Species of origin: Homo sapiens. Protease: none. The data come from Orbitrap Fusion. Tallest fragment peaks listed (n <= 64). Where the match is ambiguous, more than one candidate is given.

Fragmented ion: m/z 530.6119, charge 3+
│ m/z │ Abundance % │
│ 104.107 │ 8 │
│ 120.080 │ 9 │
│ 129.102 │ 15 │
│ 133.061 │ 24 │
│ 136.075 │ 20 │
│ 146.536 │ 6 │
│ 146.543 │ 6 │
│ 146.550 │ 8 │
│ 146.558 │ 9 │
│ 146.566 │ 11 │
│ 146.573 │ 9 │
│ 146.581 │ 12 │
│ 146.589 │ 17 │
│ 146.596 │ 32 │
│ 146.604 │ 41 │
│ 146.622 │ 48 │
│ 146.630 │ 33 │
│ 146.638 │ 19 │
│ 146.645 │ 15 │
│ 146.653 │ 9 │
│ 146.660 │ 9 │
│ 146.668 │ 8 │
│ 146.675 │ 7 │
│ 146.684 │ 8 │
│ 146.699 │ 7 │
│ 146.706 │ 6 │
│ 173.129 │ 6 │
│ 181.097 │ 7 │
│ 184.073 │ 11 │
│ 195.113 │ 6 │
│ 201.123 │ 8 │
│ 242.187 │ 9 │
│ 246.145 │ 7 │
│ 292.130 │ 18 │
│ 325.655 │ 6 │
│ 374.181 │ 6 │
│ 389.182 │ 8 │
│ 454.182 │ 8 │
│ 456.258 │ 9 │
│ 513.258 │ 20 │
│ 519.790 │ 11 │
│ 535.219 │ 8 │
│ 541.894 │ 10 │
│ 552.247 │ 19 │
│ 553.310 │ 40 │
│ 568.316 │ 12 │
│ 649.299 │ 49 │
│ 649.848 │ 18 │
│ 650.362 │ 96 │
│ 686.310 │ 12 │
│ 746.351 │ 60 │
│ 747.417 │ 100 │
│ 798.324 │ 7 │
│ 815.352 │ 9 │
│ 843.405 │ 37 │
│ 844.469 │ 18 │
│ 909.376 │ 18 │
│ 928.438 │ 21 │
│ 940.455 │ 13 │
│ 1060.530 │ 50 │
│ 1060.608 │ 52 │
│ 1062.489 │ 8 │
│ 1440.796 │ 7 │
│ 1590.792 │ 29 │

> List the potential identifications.
YQYPPPPPPPPPSR
P(correct): 99%

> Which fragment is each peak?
[(136.075, "immonium Y"), (195.113, "int. PP"), (292.130, "b2"), (389.182, "int. QYP"), (456.258, "y4"), (519.790, "y10++"), (535.219, "b4-NH3"), (552.247, "b4"), (553.310, "y5"), (568.316, "y11++"), (649.299, "b5"), (649.848, "y12++"), (650.362, "y6"), (746.351, "b6"), (747.417, "y7"), (843.405, "b7"), (844.469, "y8"), (940.455, "b8")]

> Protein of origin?
Probable ATP-dependent RNA helicase DDX17 (DDX17, Q92841), residues 715 to 728.